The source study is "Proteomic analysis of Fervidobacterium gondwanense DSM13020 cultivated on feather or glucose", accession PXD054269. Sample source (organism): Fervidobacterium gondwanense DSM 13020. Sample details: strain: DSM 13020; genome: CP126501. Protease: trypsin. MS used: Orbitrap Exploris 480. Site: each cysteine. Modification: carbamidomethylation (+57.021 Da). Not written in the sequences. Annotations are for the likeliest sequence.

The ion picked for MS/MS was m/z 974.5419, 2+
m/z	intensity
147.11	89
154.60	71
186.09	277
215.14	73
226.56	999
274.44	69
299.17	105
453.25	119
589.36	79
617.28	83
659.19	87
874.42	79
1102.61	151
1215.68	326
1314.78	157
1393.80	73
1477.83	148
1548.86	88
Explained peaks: 147.11 y1; 589.36 y5; 1102.61 y10; 1215.68 y11; 1314.78 y12; 1477.83 y13; 1548.86 y14; 186.09 b2; 299.17 b3; 453.25 b5-H2O; 617.28 b6-NH3; 215.14 int LT
Candidate: ANLTAYVLNANTLTDIIK, 99%
PTMs: none; Chemical formula: C87H146N22O28; Theoretical neutral mass: 1947.0677 Da; Mass error: +0.8 ppm; Intensity explained: 55%; Backbone bonds with an ion: 9 of 17; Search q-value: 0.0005; Source protein: Iron complex transport system substrate-binding protein (SAMN02745226_00673, A0A1M7SAG2); Location: 115-132; Species: Fervidobacterium gondwanense; Precursor neutral mass: 1947.069 Da; Residues the ladder does not order: A1-N2, N9-L13, T14-I17